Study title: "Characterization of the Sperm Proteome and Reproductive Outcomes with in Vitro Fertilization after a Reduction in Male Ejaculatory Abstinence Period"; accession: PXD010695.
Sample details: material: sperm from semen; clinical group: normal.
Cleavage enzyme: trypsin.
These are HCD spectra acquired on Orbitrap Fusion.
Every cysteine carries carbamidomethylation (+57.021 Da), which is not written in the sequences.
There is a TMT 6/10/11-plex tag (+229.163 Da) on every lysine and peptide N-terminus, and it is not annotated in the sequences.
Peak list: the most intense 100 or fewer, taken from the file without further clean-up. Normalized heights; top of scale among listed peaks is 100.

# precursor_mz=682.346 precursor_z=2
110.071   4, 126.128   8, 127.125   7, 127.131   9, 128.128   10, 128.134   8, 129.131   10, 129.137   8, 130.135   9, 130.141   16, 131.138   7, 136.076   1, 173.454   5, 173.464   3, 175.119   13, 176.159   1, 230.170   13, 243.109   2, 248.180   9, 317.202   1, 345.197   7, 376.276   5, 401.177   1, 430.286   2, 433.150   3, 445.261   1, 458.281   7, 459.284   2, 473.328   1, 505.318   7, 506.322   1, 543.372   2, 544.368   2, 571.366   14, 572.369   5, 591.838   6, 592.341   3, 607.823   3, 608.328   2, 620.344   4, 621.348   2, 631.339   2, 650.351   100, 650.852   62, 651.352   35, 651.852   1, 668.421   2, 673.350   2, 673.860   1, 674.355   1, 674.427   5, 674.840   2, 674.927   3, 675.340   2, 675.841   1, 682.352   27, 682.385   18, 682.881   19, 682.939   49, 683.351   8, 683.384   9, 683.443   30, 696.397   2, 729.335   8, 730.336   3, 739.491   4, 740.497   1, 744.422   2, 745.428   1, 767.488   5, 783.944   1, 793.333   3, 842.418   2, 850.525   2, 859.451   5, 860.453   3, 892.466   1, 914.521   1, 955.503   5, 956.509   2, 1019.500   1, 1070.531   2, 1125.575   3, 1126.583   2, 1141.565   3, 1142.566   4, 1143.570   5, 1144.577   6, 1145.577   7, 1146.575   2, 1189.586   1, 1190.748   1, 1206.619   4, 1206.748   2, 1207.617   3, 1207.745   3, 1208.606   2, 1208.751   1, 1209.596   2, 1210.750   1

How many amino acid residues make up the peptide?
Number of residues: 9.

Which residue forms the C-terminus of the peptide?
Arginine (R)

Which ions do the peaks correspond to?
y1 at 175.119 | y6 at 793.333 | y8 at 1019.500 | b1 at 345.197 | b2 at 458.281 | b3 at 571.366 | b4 at 668.421 | b5 at 767.488 | b6 at 914.521 | b8 at 1189.586 | y3-NH3 at 433.150 | y6-CH4SO at 729.335 | y7-CH4SO at 842.418 | y8-CH4SO at 955.503 | b6-CH4SO at 850.525 | b8-CH4SO at 1125.575 | a1 at 317.202 | a2 at 430.286 | a3 at 543.372 | a5 at 739.491 | parent-CH4SO++ at 650.351 | parent-H2O++ at 673.350 | parent++ at 682.352 | whole tag at 230.170 | tag reporter at 126.128 | tag reporter at 127.125 | tag reporter at 127.131 | tag reporter at 128.128 | tag reporter at 128.134 | tag reporter at 129.131 | tag reporter at 129.137 | tag reporter at 130.135 | tag reporter at 130.141 | tag reporter at 131.138 | b2 isotope at 459.284 | b3 isotope at 572.369 | parent-CH4SO++ isotope at 650.852 | parent-CH4SO++ 2nd isotope at 651.352 | parent-CH4SO++ 3rd isotope at 651.852 | y6-CH4SO isotope at 730.336 | a5 isotope at 740.497 | y8-CH4SO isotope at 956.509 | b8-CH4SO isotope at 1126.583

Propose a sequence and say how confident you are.
DLLPVM[Oxidation]CDR
Match confidence: 0.90

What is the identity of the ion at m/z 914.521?
The ion b6 accounts for m/z 914.521: the first 6 residues (DLLPVM), charge 1+.

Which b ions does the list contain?
b1, b2, b3, b4, b5, b6 and b8.

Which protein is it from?
Ubiquitin carboxyl-terminal hydrolase 7 (USP7, Q93009), residues 715 to 723.